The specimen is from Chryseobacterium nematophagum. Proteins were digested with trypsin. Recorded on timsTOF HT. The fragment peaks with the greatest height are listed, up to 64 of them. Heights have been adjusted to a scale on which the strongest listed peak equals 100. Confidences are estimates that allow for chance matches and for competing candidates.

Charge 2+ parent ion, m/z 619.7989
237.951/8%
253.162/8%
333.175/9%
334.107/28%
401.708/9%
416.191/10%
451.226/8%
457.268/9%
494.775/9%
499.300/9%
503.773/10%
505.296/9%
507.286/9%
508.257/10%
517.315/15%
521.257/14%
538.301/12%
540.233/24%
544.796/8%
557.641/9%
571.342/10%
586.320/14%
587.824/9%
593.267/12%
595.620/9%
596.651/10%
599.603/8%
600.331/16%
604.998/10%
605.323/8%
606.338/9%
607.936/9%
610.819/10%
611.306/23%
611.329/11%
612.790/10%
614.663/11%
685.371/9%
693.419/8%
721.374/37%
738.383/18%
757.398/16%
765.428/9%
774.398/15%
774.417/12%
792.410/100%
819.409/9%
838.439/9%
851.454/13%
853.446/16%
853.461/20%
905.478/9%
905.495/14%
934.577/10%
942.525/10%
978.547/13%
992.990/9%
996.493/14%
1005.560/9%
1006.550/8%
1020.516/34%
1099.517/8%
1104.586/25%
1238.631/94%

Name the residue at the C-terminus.
K = lysine.

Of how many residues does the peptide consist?
Number of residues: 12.

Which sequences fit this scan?
AM[Oxidation]DIATVTSGEK (confidence 99%)

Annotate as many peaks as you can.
{"333.18": "y3 +GEK", "521.26": "y5 +TS", "721.37": "y7 +TV", "792.41": "y8 +A", "905.50": "y9 +I", "1020.52": "y10 +D", "334.11": "b3 +AM[Oxidation]D", "774.40": "y8-18"}

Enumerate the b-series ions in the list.
b3.

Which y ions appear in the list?
y3, y5, y7, y8, y9 and y10.